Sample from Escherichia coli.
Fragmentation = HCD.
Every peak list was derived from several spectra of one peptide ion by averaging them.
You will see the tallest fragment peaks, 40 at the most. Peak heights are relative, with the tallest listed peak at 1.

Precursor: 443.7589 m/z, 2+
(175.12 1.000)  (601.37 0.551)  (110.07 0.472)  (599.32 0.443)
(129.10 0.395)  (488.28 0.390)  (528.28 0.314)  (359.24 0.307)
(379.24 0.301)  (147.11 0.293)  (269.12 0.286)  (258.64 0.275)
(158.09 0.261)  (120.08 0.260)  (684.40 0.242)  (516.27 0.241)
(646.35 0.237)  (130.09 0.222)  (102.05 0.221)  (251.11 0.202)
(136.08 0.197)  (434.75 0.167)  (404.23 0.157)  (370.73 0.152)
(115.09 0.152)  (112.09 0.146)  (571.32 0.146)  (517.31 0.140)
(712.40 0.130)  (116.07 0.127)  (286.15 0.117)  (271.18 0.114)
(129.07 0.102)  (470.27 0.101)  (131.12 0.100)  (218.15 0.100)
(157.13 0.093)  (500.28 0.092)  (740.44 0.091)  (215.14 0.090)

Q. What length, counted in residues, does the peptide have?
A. Residues: 7.

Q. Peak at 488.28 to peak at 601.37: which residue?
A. The gap is 113.09, which matches leucine or isoleucine (L/I), residue mass 113.08.

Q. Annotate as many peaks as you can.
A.
  102.05 a1
  112.09 immonium R-NH3
  158.09 y1-NH3
  175.12 y1
  269.12 b2-NH3
  271.18 y2-NH3
  286.15 b2
  359.24 y3
  370.73 y6-NH3 2+
  379.24 y6 2+
  434.75 precursor-H2O 2+
  470.27 y4-H2O
  488.28 y4
  500.28 a4
  528.28 b4
  571.32 a5
  599.32 b5
  601.37 y5
  684.40 a6
  712.40 b6
  740.44 y6-NH3

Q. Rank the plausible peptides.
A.
1. ERLEALR (prob. 99%)

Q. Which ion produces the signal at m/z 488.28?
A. That peak, m/z 488.28, is y4: the last 4 residues (EALR), charge 1+.